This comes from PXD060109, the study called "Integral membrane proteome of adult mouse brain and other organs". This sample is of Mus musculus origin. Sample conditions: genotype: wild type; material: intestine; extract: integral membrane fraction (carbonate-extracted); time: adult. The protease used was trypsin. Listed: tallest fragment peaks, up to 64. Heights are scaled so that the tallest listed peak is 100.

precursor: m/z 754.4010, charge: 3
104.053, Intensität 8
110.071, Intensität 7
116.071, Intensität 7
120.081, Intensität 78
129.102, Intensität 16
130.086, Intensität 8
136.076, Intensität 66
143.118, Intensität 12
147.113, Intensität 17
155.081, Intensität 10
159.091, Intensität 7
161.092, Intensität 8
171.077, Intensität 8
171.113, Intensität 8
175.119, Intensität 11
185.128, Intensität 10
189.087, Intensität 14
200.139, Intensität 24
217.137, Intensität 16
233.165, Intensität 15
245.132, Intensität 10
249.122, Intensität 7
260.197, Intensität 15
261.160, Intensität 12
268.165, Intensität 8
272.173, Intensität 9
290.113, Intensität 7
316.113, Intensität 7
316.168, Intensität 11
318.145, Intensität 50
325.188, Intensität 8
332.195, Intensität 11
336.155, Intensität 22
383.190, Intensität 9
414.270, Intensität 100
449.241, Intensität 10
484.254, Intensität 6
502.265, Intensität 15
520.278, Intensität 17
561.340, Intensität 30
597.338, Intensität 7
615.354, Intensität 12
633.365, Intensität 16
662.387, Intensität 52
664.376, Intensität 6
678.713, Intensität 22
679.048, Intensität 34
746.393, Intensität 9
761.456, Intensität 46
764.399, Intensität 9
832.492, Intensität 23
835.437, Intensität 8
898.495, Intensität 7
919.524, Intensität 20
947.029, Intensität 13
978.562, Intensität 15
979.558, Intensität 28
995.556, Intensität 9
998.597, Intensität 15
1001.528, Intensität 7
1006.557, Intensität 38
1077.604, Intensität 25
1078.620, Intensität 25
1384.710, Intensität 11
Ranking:
1) STFIALMIGSYASSAVTFPGIK, almost certain
PTMs: none
Monoisotopic mass: 2260.1813 Da
Precursor error: -0.1 ppm
Cleavages seen: 17 of 21
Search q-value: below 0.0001
Taxon: Mus musculus
Measured neutral mass: 2260.181 Da
Assignments: 147.113: y_1; 260.197: y_2; 414.270: y_4; 561.340: y_5; 662.387: y_6; 761.456: y_7; 832.492: y_8; 919.524: y_9; 1006.557: y_10; 1077.604: y_11; 1384.710: y_14; 189.087: b_2; 336.155: b_3; 449.241: b_4; 520.278: b_5; 633.365: b_6; 764.399: b_7; 129.102: y_1-H2O; 130.086: y_1-NH3; 171.077: b_2-H2O; 318.145: b_3-H2O; 502.265: b_5-H2O; 615.354: b_6-H2O; 746.393: b_7-H2O; 161.092: a_2; 143.118: internal IG-CO; 155.081: internal PG; 171.113: internal IG; 185.128: internal IA; 217.137: internal LM-CO; 233.165: internal FI-CO; 245.132: internal LM; 249.122: internal TF; 261.160: internal FI; 268.165: internal PGI; 316.168: internal ALM; 332.195: internal FIA; 104.053: Imm-M; 120.081: Imm-F; 136.076: Imm-Y